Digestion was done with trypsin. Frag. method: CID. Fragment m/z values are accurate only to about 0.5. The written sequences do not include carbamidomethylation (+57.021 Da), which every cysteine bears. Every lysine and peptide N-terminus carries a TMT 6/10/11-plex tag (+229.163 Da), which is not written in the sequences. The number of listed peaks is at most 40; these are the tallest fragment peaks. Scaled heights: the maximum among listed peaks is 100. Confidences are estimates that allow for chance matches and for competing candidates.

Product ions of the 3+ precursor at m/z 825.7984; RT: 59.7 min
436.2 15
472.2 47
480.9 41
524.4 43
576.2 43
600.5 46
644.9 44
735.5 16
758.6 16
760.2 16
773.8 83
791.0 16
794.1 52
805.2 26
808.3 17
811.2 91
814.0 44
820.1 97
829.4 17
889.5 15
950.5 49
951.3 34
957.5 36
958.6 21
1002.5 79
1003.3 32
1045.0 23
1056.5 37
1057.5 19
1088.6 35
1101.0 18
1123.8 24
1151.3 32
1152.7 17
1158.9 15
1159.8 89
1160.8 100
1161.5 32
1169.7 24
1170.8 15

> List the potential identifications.
ASSTPSEASSTALVQKPVTR
ID confidence: 99%

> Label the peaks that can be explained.
y4+	472.2
b4+	576.2
b12-H2O++	644.9
y12++	758.6
b14++ or b6+	760.2
y13++	794.1
y5+	829.4
b7+	889.5
y16++	950.5
y6+	957.5
y6+ 13C	958.6
b16++	1002.5
y18++	1045.0
y7+	1056.5
y7+ 13C	1057.5
y19++	1088.6
b18++	1101.0
b19++	1151.3
y8-NH3+	1152.7
y8+	1169.7
y8+ 13C	1170.8

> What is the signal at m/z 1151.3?
The signal at m/z 1151.3 corresponds to b19++, namely the first 19 residues (ASSTPSEASSTALVQKPVT), charge 2+.

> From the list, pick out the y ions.
y4, y5, y6, y7, y8, y12, y13, y16, y18 and y19.

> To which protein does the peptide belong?
Melanoma-associated antigen H1 (Mageh1, Q9NWG9), residues 61 to 80.